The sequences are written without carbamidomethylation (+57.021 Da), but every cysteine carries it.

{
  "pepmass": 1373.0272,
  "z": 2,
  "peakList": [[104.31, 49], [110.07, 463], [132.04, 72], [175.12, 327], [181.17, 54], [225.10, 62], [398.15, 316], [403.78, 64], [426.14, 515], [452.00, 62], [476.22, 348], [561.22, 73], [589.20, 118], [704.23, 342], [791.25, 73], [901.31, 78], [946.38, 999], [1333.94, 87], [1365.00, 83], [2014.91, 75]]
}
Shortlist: {"(ac)-MDHYDSQQTNDYMQPEEDWDR": "probable"}
Monoisotopic mass: 2744.0391 Da; Precursor mass error: +0.3 ppm; Bond coverage: 6 of 20; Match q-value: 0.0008; From protein: Alpha-actinin-1 (ACTN1, P12814); Residues: 1-21; Protein's organism: Homo sapiens; Residues the ladder does not order: M1-H3, S6-Q14, P15-D18, W19-D20
Peak labels: y7 946.38, b3 426.14, imm(H) 110.07, y3 476.22, b5 704.23, y1 175.12, a3 398.15, b4 589.20, b7-H2O 901.31

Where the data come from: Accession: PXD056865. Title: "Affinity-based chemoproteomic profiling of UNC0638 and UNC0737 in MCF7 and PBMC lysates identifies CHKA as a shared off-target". Source organism: Homo sapiens. The sample: strain: peripheral blood mononuclear cells; material: whole cell lysate; extract: affinity pull-down on immobilised UNC0965 (biotinylated UNC0638). The peptides result from digestion with trypsin. Source instrument: Q Exactive. Charge deconvolution was applied to those fragments whose charge was readable.